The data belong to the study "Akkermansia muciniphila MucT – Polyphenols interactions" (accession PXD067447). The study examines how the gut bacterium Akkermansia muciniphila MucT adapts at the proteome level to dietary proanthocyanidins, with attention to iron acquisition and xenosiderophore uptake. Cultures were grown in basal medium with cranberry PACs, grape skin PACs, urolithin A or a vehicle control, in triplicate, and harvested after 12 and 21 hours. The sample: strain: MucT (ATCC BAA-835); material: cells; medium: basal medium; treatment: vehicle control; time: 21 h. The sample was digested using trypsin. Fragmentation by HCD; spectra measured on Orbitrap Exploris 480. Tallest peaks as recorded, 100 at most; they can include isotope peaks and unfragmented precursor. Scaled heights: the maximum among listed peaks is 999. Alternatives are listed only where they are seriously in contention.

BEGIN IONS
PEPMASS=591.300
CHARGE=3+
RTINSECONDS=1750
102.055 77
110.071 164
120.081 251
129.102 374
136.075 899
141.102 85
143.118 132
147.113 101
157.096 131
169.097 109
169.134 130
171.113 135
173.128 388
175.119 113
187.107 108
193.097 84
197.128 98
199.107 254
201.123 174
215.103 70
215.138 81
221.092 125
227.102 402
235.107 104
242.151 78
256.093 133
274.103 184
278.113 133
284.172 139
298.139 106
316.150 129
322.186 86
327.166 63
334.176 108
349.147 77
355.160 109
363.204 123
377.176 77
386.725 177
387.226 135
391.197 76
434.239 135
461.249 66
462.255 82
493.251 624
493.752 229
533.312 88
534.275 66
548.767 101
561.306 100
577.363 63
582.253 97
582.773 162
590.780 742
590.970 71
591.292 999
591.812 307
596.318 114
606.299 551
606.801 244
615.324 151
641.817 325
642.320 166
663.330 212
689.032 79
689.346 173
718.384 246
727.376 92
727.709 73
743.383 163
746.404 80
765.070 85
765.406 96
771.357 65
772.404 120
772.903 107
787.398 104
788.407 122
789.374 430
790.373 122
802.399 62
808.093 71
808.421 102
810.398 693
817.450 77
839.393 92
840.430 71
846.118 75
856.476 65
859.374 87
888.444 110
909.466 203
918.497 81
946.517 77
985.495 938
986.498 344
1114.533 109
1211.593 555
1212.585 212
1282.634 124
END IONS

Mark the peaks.
147.11: y1, 284.17: y2, 615.32: y5, 789.37: y6, 888.44: y7, 985.50: y8, 493.25: y8++, 1114.53: y9, 1211.59: y10, 606.30: y10++, 1282.63: y11, 641.82: y11++, 157.10: b2, 377.18: b4, 561.31: b6, 787.40: b8, 771.36: y6-H2O, 548.77: y9-H2O++, 689.35: y12-H2O++, 129.10: a2, 141.10: AP-CO internal, 143.12: GI-CO internal, 169.10: AP internal, 169.13: PV-CO internal, 171.11: GI internal, 193.10: GY-CO internal, 197.13: PV internal, 199.11: PE-CO internal, 221.09: GY internal, 227.10: PE internal, 242.15: GIA internal, 278.11: GYG internal, 298.14: APE internal, 334.18: YGI internal, 391.20: GYGI internal, 102.06: immonium E, 110.07: immonium H, 136.08: immonium Y, 493.75: y8++ iso1, 606.80: y10++ iso1, 642.32: y11++ iso1, 790.37: y6 iso1, 986.50: y8 iso1

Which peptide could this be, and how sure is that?
VGYGIAPEPVC(pam)SMLHK (confidence 0.90)

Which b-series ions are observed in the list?
b2, b4, b6 and b8.

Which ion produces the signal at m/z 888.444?
It is y7 at m/z 888.444: the last 7 residues (VCSMLHK), charge 1+.